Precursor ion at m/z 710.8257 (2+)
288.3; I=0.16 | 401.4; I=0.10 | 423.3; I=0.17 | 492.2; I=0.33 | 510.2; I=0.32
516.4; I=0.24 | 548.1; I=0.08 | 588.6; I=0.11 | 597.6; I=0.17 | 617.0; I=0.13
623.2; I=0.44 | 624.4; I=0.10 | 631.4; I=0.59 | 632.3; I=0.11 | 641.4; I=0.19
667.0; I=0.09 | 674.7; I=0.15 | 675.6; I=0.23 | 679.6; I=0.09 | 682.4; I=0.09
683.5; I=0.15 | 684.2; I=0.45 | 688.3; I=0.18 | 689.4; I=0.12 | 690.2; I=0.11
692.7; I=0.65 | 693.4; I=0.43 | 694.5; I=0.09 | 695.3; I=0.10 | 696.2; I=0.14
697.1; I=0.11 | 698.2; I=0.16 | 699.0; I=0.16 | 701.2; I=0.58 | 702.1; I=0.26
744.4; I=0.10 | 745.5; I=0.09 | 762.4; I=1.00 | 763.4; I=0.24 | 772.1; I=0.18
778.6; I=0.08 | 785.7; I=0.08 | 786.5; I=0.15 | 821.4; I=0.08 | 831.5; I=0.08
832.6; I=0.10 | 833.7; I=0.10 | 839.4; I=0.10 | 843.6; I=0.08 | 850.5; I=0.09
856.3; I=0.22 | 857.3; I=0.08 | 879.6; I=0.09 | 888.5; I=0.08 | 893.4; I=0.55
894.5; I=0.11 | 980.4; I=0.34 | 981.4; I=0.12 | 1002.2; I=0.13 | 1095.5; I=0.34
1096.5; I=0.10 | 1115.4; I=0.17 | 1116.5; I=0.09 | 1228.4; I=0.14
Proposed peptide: EPVDSMMDDIIR [0.99]
Modifications: none
Chemical formula: C58H97N15O22S2
Intensity explained: 37%
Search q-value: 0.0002
Peak identities:
288.3; I=0.16 = y2 | 401.4; I=0.10 = y3 | 423.3; I=0.17 = b4-H2O | 492.2; I=0.33 = ? | 510.2; I=0.32 = b5-H2O
516.4; I=0.24 = y4 | 548.1; I=0.08 = ? | 588.6; I=0.11 = ? | 597.6; I=0.17 = ? | 617.0; I=0.13 = ?
623.2; I=0.44 = ? | 624.4; I=0.10 = ? | 631.4; I=0.59 = y5 | 632.3; I=0.11 = y5 isotope | 641.4; I=0.19 = ?
667.0; I=0.09 = ? | 674.7; I=0.15 = ? | 675.6; I=0.23 = ? | 679.6; I=0.09 = ? | 682.4; I=0.09 = ?
683.5; I=0.15 = ? | 684.2; I=0.45 = ? | 688.3; I=0.18 = ? | 689.4; I=0.12 = ? | 690.2; I=0.11 = ?
692.7; I=0.65 = ? | 693.4; I=0.43 = ? | 694.5; I=0.09 = ? | 695.3; I=0.10 = ? | 696.2; I=0.14 = ?
697.1; I=0.11 = ? | 698.2; I=0.16 = ? | 699.0; I=0.16 = ? | 701.2; I=0.58 = ? | 702.1; I=0.26 = ?
744.4; I=0.10 = ? | 745.5; I=0.09 = ? | 762.4; I=1.00 = y6 | 763.4; I=0.24 = y6 isotope | 772.1; I=0.18 = ?
778.6; I=0.08 = ? | 785.7; I=0.08 = ? | 786.5; I=0.15 = ? | 821.4; I=0.08 = ? | 831.5; I=0.08 = ?
832.6; I=0.10 = ? | 833.7; I=0.10 = ? | 839.4; I=0.10 = ? | 843.6; I=0.08 = ? | 850.5; I=0.09 = ?
856.3; I=0.22 = ? | 857.3; I=0.08 = ? | 879.6; I=0.09 = ? | 888.5; I=0.08 = ? | 893.4; I=0.55 = y7
894.5; I=0.11 = y7 isotope | 980.4; I=0.34 = y8 | 981.4; I=0.12 = y8 isotope | 1002.2; I=0.13 = ? | 1095.5; I=0.34 = y9
1096.5; I=0.10 = y9 isotope | 1115.4; I=0.17 = b10-H2O | 1116.5; I=0.09 = b10-H2O isotope | 1228.4; I=0.14 = ?

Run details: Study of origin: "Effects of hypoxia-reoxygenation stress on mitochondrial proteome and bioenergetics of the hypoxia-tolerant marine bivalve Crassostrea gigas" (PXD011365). Origin (species): Magallana gigas. The sample: material: gill mitochondria; extract: phosphoprotein-enriched mitochondrial proteins. The peptides come from proteins digested with trypsin. The fragment scans are low resolution (about ±0.5 m/z).